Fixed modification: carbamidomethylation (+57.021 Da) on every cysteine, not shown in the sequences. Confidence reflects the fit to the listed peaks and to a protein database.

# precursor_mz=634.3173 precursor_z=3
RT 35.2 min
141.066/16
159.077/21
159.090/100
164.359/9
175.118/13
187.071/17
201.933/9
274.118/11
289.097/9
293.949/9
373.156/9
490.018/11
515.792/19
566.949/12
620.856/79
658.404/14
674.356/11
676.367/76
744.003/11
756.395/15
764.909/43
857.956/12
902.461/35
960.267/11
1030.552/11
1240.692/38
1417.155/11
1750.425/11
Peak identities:
175.118 y1+ +R
658.404 y5+
902.461 y7+ +ED
1030.552 y8+ +K
515.792 y8++
1240.692 y10+ +PL
620.856 y10++
764.909 y12++ +CQ
187.071 b2+ +AD
373.156 b3+ +W
756.395 y6-NH3+
676.367 y11-NH3++
159.077 a2+
289.097 internal CQ
159.090 imm(W)
Sequence: ADWCQPLKEDLQNKR
Chance of being right: 0.99
Modified residues: only the fixed ones
Elemental formula: C81H129N25O26S
Precursor error: +2.1 ppm
Intensity explained: 78%
Bond coverage: 7 of 14
Order taken from the database: A1-D2, C4-Q5, P6-L7, E9-D10, L11-K14

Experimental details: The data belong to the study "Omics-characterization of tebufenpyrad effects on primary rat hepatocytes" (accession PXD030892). This sample is of Rattus norvegicus origin. Sample details: treatment: vehicle (DMSO); dose: 0 µM (1% DMSO); time: 24 h. Protein cleavage by trypsin. MS instrument: Q Exactive.